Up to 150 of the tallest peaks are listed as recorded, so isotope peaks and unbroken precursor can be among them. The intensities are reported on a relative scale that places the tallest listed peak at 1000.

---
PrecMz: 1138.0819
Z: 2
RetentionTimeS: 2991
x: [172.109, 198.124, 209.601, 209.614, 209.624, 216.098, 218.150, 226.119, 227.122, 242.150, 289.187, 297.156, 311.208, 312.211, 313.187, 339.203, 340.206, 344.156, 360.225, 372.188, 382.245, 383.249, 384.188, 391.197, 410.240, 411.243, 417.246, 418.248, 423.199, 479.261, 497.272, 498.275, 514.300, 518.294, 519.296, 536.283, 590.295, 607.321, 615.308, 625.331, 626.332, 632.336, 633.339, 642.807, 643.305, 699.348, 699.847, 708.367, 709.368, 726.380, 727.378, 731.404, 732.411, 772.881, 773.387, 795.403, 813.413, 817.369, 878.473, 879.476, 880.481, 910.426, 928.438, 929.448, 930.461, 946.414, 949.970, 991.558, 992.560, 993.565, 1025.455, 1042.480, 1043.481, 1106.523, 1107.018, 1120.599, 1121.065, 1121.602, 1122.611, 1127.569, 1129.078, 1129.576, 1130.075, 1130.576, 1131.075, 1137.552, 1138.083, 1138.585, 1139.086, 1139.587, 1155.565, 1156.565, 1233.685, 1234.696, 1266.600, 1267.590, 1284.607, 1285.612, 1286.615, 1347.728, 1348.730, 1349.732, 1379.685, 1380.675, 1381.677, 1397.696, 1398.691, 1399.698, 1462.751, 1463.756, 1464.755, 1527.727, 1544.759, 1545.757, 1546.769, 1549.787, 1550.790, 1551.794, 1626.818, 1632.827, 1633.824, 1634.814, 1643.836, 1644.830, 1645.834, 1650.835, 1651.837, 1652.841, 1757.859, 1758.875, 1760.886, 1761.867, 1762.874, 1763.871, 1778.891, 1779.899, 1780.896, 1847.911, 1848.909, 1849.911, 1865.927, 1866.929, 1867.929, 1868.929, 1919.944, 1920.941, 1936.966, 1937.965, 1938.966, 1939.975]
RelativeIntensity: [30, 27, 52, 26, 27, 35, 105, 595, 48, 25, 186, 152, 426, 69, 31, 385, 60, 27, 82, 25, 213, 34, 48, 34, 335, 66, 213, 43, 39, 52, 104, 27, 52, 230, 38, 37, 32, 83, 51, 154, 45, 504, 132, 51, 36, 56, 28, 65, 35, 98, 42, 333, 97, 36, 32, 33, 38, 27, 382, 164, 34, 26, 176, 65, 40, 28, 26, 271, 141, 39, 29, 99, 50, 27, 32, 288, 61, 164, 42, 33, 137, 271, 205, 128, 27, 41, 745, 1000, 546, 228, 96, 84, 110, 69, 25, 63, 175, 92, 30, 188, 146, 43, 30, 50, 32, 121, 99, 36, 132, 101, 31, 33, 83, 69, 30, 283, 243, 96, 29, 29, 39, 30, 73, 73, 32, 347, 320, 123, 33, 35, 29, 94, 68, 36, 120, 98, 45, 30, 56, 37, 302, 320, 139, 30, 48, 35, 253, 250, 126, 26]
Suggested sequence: PGAIASQTSDNLELFVNTGAAAK (0.99)
Theoretical neutral mass: 2274.1492 Da; Explained intensity: 94%; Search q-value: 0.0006; Source protein: ABC transporter substrate-binding protein (H16_A1399, Q0KBT6); Neutral mass: 2274.149 Da; Residues the ladder does not order: P1-A3, A22-K23
Interpreted peaks:
198.124 a3
216.098 int(SQ)
218.150 y2
226.119 b3
227.122 b3 isotope
242.150 int(GAI)
289.187 y3
311.208 a4
312.211 a4 isotope
313.187 int(GAIA)
339.203 b4
340.206 b4 isotope
344.156 int(NTGA)
360.225 y4
372.188 int(VNTG)
382.245 a5
383.249 a5 isotope
410.240 b5
411.243 b5 isotope
417.246 y5
418.248 y5 isotope
479.261 b6-H2O
497.272 b6
498.275 b6 isotope
518.294 y6
519.296 y6 isotope
607.321 b7-H2O
615.308 y7-NH3
625.331 b7
626.332 b7 isotope
632.336 y7
633.339 y7 isotope
708.367 b8-H2O
709.368 b8-H2O isotope
726.380 b8
727.378 b8 isotope
731.404 y8
732.411 y8 isotope
795.403 b9-H2O
813.413 b9
878.473 y9
879.476 y9 isotope
880.481 y9 2nd isotope
910.426 b10-H2O
928.438 b10
929.448 b10 isotope
991.558 y10
992.560 y10 isotope
993.565 y10 2nd isotope
1025.455 b11-NH3
1042.480 b11
1043.481 b11 isotope
1120.599 y11
1121.602 y11 isotope
1122.611 y11 2nd isotope
1127.569 a12
1129.078 parent-H2O++
1129.576 parent-NH3++
1130.075 parent-NH3++ isotope
1130.576 parent-NH3++ 2nd isotope
1131.075 parent-NH3++ 3rd isotope
1138.083 parent++
1138.585 parent++ isotope
1139.086 parent++ 2nd isotope
1139.587 parent++ 3rd isotope
1155.565 b12
1156.565 b12 isotope
1233.685 y12
1234.696 y12 isotope
1266.600 b13-H2O
1267.590 b13-NH3
1284.607 b13
1285.612 b13 isotope
1286.615 b13 2nd isotope
1347.728 y13
1348.730 y13 isotope
1349.732 y13 2nd isotope
1379.685 b14-H2O
1380.675 b14-NH3
1381.677 b14-NH3 isotope
1397.696 b14
1398.691 b14 isotope
1399.698 b14 2nd isotope
1462.751 y14
1463.756 y14 isotope
1464.755 y14 2nd isotope
1527.727 b15-NH3
1544.759 b15
1545.757 b15 isotope
1546.769 b15 2nd isotope
1549.787 y15
1550.790 y15 isotope
1551.794 y15 2nd isotope
1632.827 y16-H2O
1633.824 y16-H2O isotope
1634.814 y16-H2O 2nd isotope
1643.836 b16
1644.830 b16 isotope
1645.834 b16 2nd isotope
1650.835 y16
1651.837 y16 isotope
1652.841 y16 2nd isotope
1757.859 b17
1758.875 b17 isotope
1760.886 y17-H2O
1761.867 y17-NH3
1762.874 y17-NH3 isotope
1763.871 y17-NH3 2nd isotope
1778.891 y17
1779.899 y17 isotope
1780.896 y17 2nd isotope
1847.911 y18-H2O
1848.909 y18-NH3
1849.911 y18-NH3 isotope
1865.927 y18
1866.929 y18 isotope
1867.929 y18 2nd isotope
1868.929 y18 3rd isotope
1919.944 y19-NH3
1920.941 y19-NH3 isotope
1936.966 y19
1937.965 y19 isotope
1938.966 y19 2nd isotope
1939.975 y19 3rd isotope

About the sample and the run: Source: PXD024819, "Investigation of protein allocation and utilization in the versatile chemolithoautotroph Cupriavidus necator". Sample origin: Cupriavidus necator H16. Sample conditions: strain: H16 (DSM 428); genome: GCA_000009285.2; material: whole cells; setting: chemostat steady state; medium: minimal medium, ammonium limitation (fructose carbon source); dilution rate: 0.25 per hour. The protein sample was treated with trypsin for digestion. Instrument = Q Exactive HF; fragmentation = HCD.